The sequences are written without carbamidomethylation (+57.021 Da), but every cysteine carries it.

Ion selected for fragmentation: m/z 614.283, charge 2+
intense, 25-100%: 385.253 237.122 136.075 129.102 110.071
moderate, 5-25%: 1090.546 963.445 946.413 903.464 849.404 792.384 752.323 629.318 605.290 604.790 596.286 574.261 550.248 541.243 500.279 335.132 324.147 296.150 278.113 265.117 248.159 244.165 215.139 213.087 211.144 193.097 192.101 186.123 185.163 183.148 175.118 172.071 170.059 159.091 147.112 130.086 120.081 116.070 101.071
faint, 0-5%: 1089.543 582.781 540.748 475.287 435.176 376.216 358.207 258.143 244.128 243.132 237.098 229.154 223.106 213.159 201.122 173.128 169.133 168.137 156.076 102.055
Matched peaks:
175.118	y1
385.253	y3
500.279	y4
629.318	y5
792.384	y6
849.404	y7
963.445	y8
265.117	b2
946.413	y8-17
237.122	a2
172.071	int NG
183.148	int PI-28
211.144	int PI
213.087	int DP
278.113	int YN
335.132	int YNG
102.055	imm E
136.075	imm Y
Peptide candidates:
- TYNGYEDPIR 99%
Chemical formula: C54H78N14O19
Calculated mass: 1226.5568 Da
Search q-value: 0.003
Neutral mass: 1226.551 Da
Residues the ladder does not order: T1-Y2, P8-I9

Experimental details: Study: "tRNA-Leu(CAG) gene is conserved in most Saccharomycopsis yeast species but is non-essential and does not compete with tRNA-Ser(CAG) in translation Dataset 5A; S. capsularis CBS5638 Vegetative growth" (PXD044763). The sample comes from Saccharomycopsis capsularis. Sample conditions: strain: CBS5638; material: cells; time: 3 days (vegetative growth); medium: YPD agar. Digestion enzyme: trypsin. These are HCD spectra acquired on Q Exactive.